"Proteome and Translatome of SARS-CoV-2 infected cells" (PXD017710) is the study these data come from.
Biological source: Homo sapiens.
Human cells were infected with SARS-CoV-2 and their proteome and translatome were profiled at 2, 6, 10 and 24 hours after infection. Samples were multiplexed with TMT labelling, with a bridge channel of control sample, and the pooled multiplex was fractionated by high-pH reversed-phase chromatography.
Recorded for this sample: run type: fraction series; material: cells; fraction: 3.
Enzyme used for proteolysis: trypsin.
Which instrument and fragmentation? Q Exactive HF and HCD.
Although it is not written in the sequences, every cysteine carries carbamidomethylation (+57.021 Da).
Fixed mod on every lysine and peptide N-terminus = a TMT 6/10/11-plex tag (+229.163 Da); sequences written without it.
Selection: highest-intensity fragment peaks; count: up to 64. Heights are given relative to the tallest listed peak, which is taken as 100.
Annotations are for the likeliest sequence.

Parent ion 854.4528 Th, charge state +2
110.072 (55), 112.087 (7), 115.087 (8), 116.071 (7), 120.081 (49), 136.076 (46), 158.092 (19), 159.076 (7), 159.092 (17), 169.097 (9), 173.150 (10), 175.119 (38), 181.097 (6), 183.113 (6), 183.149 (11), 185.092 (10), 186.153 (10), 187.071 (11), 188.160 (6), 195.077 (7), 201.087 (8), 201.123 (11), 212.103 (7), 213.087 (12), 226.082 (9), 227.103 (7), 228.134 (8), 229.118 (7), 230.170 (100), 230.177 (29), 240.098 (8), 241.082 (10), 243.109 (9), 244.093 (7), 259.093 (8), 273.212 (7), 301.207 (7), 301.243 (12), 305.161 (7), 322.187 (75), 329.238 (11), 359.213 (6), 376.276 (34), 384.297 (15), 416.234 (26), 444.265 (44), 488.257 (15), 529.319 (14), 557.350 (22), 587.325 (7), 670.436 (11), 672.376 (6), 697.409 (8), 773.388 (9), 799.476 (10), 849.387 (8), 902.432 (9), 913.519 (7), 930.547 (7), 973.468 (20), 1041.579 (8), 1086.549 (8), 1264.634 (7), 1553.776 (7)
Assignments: whole tag 230.170, y2 322.187, immonium F 120.081, b2 444.265, y1 175.119, b3 557.350, y1-NH3 158.092, a1 301.243, b4 670.436, b1 329.238, b5 799.476, b7 1041.579, b6 913.519, y10 1264.634, y2-NH3 305.161, immonium R-NH3 112.087
What it could be: {"VDIIENQVMDFR": "99%"}
Mods: only the fixed ones | Mass error: +2.7 ppm | Explained intensity: 42% | Bond coverage: 9 of 11 | Measured neutral mass: 1706.891 Da | Order taken from the database: V8-D10